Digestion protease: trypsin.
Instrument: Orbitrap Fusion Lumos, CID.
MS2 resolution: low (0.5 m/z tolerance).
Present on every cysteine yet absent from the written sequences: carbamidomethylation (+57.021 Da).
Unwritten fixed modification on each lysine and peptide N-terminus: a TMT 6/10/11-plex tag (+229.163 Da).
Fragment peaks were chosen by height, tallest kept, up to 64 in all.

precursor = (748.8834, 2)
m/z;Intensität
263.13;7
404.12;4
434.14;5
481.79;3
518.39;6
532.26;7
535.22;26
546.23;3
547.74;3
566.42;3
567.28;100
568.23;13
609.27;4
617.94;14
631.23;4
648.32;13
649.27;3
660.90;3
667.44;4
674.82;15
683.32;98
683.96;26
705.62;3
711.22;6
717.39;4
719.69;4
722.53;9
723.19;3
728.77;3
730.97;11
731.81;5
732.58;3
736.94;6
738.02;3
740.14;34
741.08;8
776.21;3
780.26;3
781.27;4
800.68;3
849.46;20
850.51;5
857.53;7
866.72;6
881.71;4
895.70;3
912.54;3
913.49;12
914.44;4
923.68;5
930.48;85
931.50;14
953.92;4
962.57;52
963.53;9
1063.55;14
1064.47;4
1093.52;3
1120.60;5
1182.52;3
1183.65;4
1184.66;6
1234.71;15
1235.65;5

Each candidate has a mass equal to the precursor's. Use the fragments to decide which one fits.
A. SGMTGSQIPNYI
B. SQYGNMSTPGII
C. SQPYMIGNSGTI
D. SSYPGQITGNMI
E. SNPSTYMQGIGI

D
Matched fragment ions of the b and y series: 0 for A, 0 for B, 3 for C, 14 for D and 2 for E.

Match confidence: firm, 99%
Ion assignments:
263.13	y2+
404.12	b2+
434.14	y4+
535.22	y5+
567.28	b3+
568.23	b3+ isotope
631.23	y6-NH3+
648.32	y6+
649.27	y6+ isotope
740.14	p-H2O++
849.46	b6+
850.51	b6+ isotope
912.54	y9-H2O+
913.49	y9-NH3+
914.44	y9-NH3+ isotope
930.48	y9+
931.50	y9+ isotope
962.57	b7+
963.53	b7+ isotope
1063.55	b8+
1064.47	b8+ isotope
1093.52	y10+
1120.60	b9+
1234.71	b10+
1235.65	b10+ isotope